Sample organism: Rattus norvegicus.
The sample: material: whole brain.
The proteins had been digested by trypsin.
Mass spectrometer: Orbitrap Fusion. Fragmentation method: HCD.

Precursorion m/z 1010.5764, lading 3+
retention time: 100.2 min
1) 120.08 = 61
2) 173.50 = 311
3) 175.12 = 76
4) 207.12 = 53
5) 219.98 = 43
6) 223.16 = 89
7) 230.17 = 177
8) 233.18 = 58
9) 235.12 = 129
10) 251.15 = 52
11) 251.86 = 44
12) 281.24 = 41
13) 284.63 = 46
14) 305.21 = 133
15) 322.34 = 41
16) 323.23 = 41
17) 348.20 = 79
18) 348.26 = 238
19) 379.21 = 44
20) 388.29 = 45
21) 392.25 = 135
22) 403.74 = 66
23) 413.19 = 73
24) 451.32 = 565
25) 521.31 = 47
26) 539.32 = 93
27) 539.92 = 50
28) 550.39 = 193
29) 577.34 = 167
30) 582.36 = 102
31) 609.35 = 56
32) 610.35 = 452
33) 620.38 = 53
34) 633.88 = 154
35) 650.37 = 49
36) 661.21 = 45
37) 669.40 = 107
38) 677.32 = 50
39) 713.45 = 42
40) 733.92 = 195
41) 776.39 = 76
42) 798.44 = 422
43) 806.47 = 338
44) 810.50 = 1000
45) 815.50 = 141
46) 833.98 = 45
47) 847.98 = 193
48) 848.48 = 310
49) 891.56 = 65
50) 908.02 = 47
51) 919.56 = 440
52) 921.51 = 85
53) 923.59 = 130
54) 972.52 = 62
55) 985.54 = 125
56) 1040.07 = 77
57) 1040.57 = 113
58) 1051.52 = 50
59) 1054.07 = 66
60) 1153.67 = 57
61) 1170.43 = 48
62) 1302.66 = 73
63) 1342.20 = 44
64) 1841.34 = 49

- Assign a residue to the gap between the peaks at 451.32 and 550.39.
  The step is 99.07; valine (V) has residue mass 99.07 and matches it.

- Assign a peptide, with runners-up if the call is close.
  (tmtpro)-SFAPVLPHLAEEVFQHIPYVK(tmtpro) [99%]

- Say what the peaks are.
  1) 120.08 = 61 imm. F
2) 173.50 = 311 ?
3) 175.12 = 76 ?
4) 207.12 = 53 PH-CO internal
5) 219.98 = 43 ?
6) 223.16 = 89 HL-CO internal
7) 230.17 = 177 ?
8) 233.18 = 58 ?
9) 235.12 = 129 PH internal
10) 251.15 = 52 HL internal
11) 251.86 = 44 ?
12) 281.24 = 41 ?
13) 284.63 = 46 ?
14) 305.21 = 133 tag ion
15) 322.34 = 41 ?
16) 323.23 = 41 ?
17) 348.20 = 79 LPH internal
18) 348.26 = 238 ?
19) 379.21 = 44 QHI internal
20) 388.29 = 45 ?
21) 392.25 = 135 b(1)
22) 403.74 = 66 ?
23) 413.19 = 73 FQH internal
24) 451.32 = 565 y(1)
25) 521.31 = 47 b(2)-H2O
26) 539.32 = 93 b(2)
27) 539.92 = 50 ?
28) 550.39 = 193 y(2)
29) 577.34 = 167 b(8)(2+)
30) 582.36 = 102 a(3)
31) 609.35 = 56 ?
32) 610.35 = 452 b(3)
33) 620.38 = 53 ?
34) 633.88 = 154 b(9)(2+)
35) 650.37 = 49 ?
36) 661.21 = 45 ?
37) 669.40 = 107 b(10)(2+)
38) 677.32 = 50 PHLAEE internal
39) 713.45 = 42 y(3)
40) 733.92 = 195 b(11)(2+)
41) 776.39 = 76 ?
42) 798.44 = 422 b(12)(2+)
43) 806.47 = 338 b(5)
44) 810.50 = 1000 y(4)
45) 815.50 = 141 ?
46) 833.98 = 45 ?
47) 847.98 = 193 b(13)(2+)
48) 848.48 = 310 b(13)(2+)+i
49) 891.56 = 65 a(6)
50) 908.02 = 47 ?
51) 919.56 = 440 b(6)
52) 921.51 = 85 b(14)(2+)
53) 923.59 = 130 y(5)
54) 972.52 = 62 ?
55) 985.54 = 125 b(15)(2+)
56) 1040.07 = 77 ?
57) 1040.57 = 113 ?
58) 1051.52 = 50 ?
59) 1054.07 = 66 b(16)(2+)
60) 1153.67 = 57 b(8)
61) 1170.43 = 48 ?
62) 1302.66 = 73 ?
63) 1342.20 = 44 ?
64) 1841.34 = 49 ?